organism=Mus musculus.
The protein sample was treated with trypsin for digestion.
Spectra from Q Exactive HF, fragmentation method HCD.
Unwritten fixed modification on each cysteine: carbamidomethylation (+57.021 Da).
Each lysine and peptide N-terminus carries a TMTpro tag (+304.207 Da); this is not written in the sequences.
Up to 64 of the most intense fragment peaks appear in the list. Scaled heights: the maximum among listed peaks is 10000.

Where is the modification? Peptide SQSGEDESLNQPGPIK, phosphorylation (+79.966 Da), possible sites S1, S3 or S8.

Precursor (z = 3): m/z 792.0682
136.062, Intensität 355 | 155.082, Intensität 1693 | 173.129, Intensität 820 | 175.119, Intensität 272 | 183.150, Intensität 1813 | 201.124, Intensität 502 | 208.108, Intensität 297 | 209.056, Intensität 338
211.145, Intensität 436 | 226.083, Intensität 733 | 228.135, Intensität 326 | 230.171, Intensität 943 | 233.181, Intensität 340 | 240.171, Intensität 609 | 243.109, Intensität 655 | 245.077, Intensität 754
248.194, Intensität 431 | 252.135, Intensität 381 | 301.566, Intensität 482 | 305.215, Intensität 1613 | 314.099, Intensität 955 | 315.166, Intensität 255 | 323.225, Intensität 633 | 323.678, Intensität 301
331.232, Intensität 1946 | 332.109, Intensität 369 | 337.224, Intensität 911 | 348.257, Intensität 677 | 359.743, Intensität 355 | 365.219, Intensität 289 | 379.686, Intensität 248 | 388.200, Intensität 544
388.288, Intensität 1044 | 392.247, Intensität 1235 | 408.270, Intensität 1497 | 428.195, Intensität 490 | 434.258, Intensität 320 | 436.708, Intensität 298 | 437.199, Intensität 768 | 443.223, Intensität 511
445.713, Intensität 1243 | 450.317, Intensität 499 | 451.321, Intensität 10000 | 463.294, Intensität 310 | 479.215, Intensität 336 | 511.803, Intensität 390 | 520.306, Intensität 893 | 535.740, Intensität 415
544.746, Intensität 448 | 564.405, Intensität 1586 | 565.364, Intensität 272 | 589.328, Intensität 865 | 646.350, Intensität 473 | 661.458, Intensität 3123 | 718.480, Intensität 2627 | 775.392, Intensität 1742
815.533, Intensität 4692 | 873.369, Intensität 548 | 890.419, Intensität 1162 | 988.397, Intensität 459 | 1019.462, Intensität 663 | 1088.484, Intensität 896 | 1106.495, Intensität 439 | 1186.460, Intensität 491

Modification at S3 explains b1 at 392.247 and b2 at 520.306; modification at S1 does not. For b5 at 873.369 and b6 at 988.397, S3 gives a match and placement on S8 gives none. Answer: S3 (SQS(ph)GEDESLNQPGPIK).

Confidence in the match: 99%
Fragment assignments:
y1: 451.321
y5: 815.533
y3: 661.458
y4: 718.480
y3^2: 331.232
int(PI-28): 183.150
b5-98: 775.392
int(PG): 155.082
tag ion: 305.215
y2: 564.405
y5^2: 408.270
b1: 392.247
b6-98: 890.419
int(DES-18): 314.099
b2: 520.306
b3-98: 589.328
int(SL-28): 173.129
int(ED): 245.077
b7-98: 1019.462
int(NQ): 243.109
b5: 873.369
int(SLNQ): 443.223
int(SL): 201.124
b8-18: 1186.460
b4-98: 646.350
b6: 988.397
b8-98: 1106.495
int(PI): 211.145
int(PGP): 252.135
int(DES): 332.109
y4^2: 359.743
int(LN): 228.135
int(PGPI): 365.219
int(SLN): 315.166